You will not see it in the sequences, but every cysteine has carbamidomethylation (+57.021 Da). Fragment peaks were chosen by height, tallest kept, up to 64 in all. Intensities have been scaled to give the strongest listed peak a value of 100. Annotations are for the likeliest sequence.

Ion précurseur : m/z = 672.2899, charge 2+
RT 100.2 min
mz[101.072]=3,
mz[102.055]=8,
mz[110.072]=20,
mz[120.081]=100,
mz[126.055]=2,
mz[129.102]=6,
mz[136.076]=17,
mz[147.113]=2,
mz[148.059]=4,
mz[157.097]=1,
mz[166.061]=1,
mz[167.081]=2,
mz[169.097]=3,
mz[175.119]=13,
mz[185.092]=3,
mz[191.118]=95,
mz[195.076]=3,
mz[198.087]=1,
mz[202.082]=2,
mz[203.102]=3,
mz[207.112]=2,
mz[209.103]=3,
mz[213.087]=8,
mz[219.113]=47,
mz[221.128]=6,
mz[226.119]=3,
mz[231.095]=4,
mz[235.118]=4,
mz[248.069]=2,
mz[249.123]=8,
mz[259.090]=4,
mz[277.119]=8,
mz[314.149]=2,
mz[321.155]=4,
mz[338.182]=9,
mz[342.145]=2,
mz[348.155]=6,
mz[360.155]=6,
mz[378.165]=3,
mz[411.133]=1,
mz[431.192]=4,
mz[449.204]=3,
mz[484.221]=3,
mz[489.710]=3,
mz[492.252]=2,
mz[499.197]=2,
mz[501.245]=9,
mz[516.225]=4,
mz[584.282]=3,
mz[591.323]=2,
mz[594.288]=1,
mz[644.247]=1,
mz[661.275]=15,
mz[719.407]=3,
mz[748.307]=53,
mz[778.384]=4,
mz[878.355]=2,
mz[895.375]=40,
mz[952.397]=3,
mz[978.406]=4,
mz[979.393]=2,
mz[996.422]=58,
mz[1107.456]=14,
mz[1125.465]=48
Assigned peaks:
120.08	imm(F)
191.12	a_2
996.42	y_7
748.31	y_5
1125.47	y_8
219.11	b_2
895.38	y_6
136.08	imm(Y)
661.28	y_4
1107.46	y_8-H2O
175.12	y_1
338.18	y_2
501.25	y_3
277.12	int FE
213.09	int ET-H2O
102.06	imm(E)
249.12	int TF
360.16	int FET-H2O
348.16	b_3
221.13	int TF-CO
321.16	y_2-NH3
431.19	b_4-H2O
978.41	y_7-H2O
231.10	int ET
449.20	b_4
203.10	int ET-CO
484.22	y_3-NH3
378.17	int FET
489.71	y_7-H2O 2+
979.39	y_7-NH3
248.07	int SC
878.36	y_6-NH3
411.13	int SCY
644.25	y_4-NH3
Proposed sequence: AFETFSCYYR (prob. 99%)
Share of listed intensity explained: 86% | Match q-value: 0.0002 | Source protein: Uncharacterized protein (5565525, A0A903UIC5) | Organism: Aedes aegypti | Observed mass: 1342.565 Da | Order not fixed by the main ion series: A1-F2

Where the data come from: Sample origin: Aedes aegypti aegypti. Recorded for this sample: material: eggshell from mature ovarian follicles; extract: 6 M guanidine hydrochloride extraction, gel band; time: 4 days after blood meal. Digested with trypsin. MS instrument: Q Exactive Plus.